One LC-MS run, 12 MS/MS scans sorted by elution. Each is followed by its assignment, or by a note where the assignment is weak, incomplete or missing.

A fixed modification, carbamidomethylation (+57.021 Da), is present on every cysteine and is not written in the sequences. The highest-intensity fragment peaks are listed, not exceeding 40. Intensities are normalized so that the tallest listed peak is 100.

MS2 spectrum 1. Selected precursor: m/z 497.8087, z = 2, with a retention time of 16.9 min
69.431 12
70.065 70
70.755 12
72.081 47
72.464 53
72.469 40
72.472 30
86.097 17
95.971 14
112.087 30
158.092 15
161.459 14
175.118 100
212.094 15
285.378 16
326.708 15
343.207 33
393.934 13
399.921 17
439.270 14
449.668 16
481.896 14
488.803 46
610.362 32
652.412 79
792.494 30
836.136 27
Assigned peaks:
y1 +R 175.118
y6 652.412
y6²⁺ 326.708
b3 +VSR 343.207
b6 +PVA 610.362
y1-NH3 158.092
parent-H2O²⁺ 488.803
immonium P 70.065
immonium V 72.081
immonium L/I 86.097
immonium R-NH3 112.087
Putative peptide: VSRPVAPIR
Certainty: highly likely, 90%
Formula: C44H79N15O11; Precursor error: -5.5 ppm; Intensity explained: 59%; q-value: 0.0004; Order not fixed by the main ion series: V1-R3, P4-A6, P7-I8

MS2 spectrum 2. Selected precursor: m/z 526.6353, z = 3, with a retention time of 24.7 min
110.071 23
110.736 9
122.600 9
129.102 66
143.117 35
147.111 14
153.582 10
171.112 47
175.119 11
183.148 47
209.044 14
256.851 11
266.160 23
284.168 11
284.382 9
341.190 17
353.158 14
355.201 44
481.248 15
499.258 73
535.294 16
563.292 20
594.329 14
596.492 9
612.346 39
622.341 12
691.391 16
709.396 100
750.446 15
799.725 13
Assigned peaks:
y1 +K 147.111
y2 +H 284.168
y3 +G 341.190
y5 +GT 499.258
y6 +I 612.346
y7 +P 709.396
y7²⁺ 355.201
b2 +VA 171.112
y1-H2O 129.102
y2-H2O 266.160
y5-H2O 481.248
y6-H2O 594.329
y7-H2O 691.391
b8-H2O 750.446
a2 143.117
int(PIGTGH) 563.292
immonium H 110.071
Putative peptide: VALKGPTTTPIGTGHK
Certainty: highly likely, 90%
Formula: C70H120N20O21; Precursor error: -6.1 ppm; Intensity explained: 76%; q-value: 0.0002; Order not fixed by the main ion series: V1-A2, L3-T9, G12-T13

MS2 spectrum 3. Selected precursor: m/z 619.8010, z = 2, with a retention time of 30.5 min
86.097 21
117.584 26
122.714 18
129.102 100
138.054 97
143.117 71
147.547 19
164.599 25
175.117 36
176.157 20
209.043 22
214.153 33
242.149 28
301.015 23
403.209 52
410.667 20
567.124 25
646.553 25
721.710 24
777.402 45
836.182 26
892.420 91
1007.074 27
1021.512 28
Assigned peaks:
y1 +R 175.117
y3 +PM 403.209
y6 +FQV 777.402
y7 +D 892.420
Putative peptide: AM(ox)KDFQVPMR
Certainty: highly likely, 90%
Formula: C53H87N15O15S2; Precursor error: -5.9 ppm; Intensity explained: 25%; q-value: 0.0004; Order not fixed by the main ion series: A1-K3, F5-V7, P8-M9

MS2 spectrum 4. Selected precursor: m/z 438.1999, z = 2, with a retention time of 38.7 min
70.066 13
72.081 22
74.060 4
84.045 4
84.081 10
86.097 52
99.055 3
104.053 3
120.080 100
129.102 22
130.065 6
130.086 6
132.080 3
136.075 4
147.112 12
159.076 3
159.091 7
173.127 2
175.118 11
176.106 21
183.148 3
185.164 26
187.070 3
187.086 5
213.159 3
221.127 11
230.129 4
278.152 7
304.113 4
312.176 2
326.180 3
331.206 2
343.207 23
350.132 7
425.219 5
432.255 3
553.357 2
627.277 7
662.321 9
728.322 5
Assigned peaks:
y1 +K 147.112
y2 +M 278.152
y3 +F 425.219
y5 +SD 627.277
y6 +T 728.322
y1-H2O 129.102
y1-NH3 130.086
a2 221.127
int(TSD) 304.113
int(SDF) 350.132
immonium T 74.060
immonium K-NH3 84.081
immonium M 104.053
immonium F 120.080
Putative peptide: FTSDFMK
Certainty: almost certain, 99%
Formula: C40H58N8O12S; Precursor error: -4.8 ppm; Intensity explained: 45%; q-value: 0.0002; Order not fixed by the main ion series: S3-D4

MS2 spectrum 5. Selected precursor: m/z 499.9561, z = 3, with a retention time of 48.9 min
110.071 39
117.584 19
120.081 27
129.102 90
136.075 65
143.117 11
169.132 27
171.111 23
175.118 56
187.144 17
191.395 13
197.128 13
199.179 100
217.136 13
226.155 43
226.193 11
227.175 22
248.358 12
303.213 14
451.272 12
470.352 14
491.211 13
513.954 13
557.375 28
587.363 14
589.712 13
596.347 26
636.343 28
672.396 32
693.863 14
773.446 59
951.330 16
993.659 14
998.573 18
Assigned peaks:
y1 +R 175.118
y5 557.375
y6 +D 672.396
y7 +T 773.446
y8²⁺ +K 451.272
y9 +P 998.573
y12²⁺ +GTD 636.343
b2 +LI 227.175
a2 199.179
Putative peptide: LIGTDPKTDIAVVR
Certainty: highly likely, 90%
Formula: C66H116N18O21; Precursor error: -6.5 ppm; Intensity explained: 38%; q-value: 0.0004; Order not fixed by the main ion series: G3-D5, I10-V13

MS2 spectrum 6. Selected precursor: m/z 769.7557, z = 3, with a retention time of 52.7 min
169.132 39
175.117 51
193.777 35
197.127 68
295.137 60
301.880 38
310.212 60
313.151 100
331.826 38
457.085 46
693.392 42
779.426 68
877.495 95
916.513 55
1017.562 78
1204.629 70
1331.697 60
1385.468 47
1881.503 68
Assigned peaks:
y1 +R 175.117
y9 916.513
y10 +T 1017.562
y13 +QGE 1331.697
y15²⁺ +LI 779.426
y17²⁺ +PV 877.495
int(PSQ-H2O) 295.137
int(PVL) 310.212
int(PSQ) 313.151
Putative peptide: VAPSQAPVLIQGETGSGKEIVAR
Certainty: highly likely, 90%
Formula: C100H171N29O33; Precursor error: -6.1 ppm; Intensity explained: 56%; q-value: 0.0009; Order not fixed by the main ion series: V1-A6, P7-V8, Q11-E13, G15-A22

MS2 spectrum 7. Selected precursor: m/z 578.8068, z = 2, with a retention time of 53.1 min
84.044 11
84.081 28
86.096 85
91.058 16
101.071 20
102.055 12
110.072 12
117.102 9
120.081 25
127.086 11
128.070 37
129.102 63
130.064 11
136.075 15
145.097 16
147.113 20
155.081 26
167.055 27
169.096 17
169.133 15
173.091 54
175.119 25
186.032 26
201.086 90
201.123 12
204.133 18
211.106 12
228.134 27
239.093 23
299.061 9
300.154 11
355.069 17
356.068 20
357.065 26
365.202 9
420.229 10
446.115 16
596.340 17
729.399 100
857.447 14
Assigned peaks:
y1 +R 175.119
y6 729.399
y6²⁺ 365.202
y7 +Q 857.447
b2 +AE 201.086
b3 +V 300.154
y7-H2O²⁺ 420.229
a2 173.091
immonium E-H2O 84.044
immonium L/I 86.096
immonium Q 101.071
immonium E 102.055
Putative peptide: AEVQPASWLR
Certainty: highly likely, 90%
Formula: C52H81N15O15; Precursor error: -4.0 ppm; Intensity explained: 44%; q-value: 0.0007; Order not fixed by the main ion series: A1-E2, P5-L9

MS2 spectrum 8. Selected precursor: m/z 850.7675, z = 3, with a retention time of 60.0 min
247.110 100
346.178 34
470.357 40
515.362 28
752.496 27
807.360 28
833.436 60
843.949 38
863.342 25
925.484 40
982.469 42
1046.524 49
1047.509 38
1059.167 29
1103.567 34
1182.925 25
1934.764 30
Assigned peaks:
y4 515.362
y18²⁺ 1046.524
b2 +VM(ox) 247.110
b3 +V 346.178
Putative peptide: VM(ox)VINEYQVNLGDESGRDLVRK
Certainty: about even, 60%

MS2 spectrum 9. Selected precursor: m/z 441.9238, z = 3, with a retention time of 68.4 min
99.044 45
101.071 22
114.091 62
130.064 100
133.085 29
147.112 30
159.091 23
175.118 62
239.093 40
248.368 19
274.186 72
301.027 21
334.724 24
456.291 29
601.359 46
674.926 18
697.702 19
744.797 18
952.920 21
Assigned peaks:
y1 +R 175.118
y2 +V 274.186
y5 +VID 601.359
immonium Q 101.071
Putative peptide: LGQPDLVVIDVR
Certainty: highly likely, 90%
Formula: C59H102N16O18; Precursor error: -4.7 ppm; Intensity explained: 29%; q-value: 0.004; Order not fixed by the main ion series: L1-V7, V8-D10

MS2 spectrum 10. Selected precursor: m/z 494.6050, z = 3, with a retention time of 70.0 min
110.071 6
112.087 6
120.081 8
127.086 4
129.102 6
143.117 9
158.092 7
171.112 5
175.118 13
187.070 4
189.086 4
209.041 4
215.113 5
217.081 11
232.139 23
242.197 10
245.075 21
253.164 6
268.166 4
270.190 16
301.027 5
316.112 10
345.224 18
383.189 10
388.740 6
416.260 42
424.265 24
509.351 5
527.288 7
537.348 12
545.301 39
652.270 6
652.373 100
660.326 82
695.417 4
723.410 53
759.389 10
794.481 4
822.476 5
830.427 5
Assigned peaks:
y1 +R 175.118
y2 +G 232.139
y3 +I 345.224
y4 +A 416.260
y5 +E 545.301
y6 +D 660.326
y7 +V 759.389
y8 +A 830.427
b2 +RI 270.190
b4 +PG 424.265
b5 +L 537.348
b6 +D 652.373
b7 +A 723.410
b8 +V 822.476
y1-NH3 158.092
y2-NH3 215.113
y5-H2O 527.288
b2-NH3 253.164
b2-NH3²⁺ 127.086
a2 242.197
a5 509.351
a7 695.417
a8 794.481
int(GL-CO) 143.117
int(GL) 171.112
int(DA) 187.070
int(DE-CO) 217.081
int(DE) 245.075
int(IPG) 268.166
int(DEA) 316.112
int(PGLD) 383.189
immonium R-NH3 112.087
Putative peptide: RIPGLDAVDEAIGR
Certainty: almost certain, 99%
Formula: C63H108N20O21; Precursor error: -4.5 ppm; Intensity explained: 93%; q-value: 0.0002; Order not fixed by the main ion series: R1-I2, P3-G4

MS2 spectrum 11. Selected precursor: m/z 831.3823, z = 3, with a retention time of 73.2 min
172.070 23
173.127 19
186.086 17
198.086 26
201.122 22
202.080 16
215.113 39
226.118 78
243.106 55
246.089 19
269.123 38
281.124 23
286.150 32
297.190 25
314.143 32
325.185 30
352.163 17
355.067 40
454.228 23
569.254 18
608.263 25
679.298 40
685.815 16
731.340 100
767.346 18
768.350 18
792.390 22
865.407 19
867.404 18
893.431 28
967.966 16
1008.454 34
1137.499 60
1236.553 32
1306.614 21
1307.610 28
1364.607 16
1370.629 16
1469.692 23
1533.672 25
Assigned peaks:
y7 865.407
y11 1370.629
y11²⁺ 685.815
y12 +Y 1533.672
y12²⁺ 767.346
y14²⁺ +TV 867.404
b3 +AGG 186.086
b4 +G 243.106
b5 +A 314.143
y12-CH4SO 1469.692
a4 215.113
a5 286.150
Putative peptide: AGGGAMNSLTVYFDDKTNM(ox)DQLK
Certainty: highly likely, 90%
Formula: C105H166N28O38S2; Precursor error: -4.4 ppm; Intensity explained: 26%; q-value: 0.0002; Order not fixed by the main ion series: A1-G3, M6-L9, T10-V11, F13-K16, T17-K23

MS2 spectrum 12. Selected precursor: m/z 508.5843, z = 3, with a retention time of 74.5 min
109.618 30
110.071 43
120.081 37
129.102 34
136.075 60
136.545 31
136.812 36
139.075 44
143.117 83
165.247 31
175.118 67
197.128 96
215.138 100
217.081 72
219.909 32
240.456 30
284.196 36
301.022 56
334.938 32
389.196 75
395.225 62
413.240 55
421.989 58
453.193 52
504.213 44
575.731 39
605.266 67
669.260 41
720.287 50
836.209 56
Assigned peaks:
y1 +R 175.118
y3 +MM(ox) 453.193
y5 +TD 669.260
b4 413.240
y3-CH4SO 389.196
b4-H2O 395.225
a2 215.138
int(IIG) 284.196
Putative peptide: EIIGILTDTDMM(ox)R
Certainty: about even, 45%
Runners-up: EIIGILTDTDM(ox)MR (about even, 45%)

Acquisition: Source species: Nitrospira moscoviensis. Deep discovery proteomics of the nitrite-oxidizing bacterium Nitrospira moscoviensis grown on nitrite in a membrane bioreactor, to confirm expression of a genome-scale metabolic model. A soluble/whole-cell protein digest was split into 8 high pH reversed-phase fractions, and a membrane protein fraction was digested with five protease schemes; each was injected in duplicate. Experimental condition: run type: fraction series; strain: M-1; genome: NZ_CP011801.1; material: cells; medium: NOB mineral salts medium with nitrite; setting: membrane bioreactor, steady state; extract: soluble protein fraction, high pH reversed-phase fractionated; fraction: high pH fraction 5. The digest was prepared with trypsin. These spectra were measured on Q Exactive.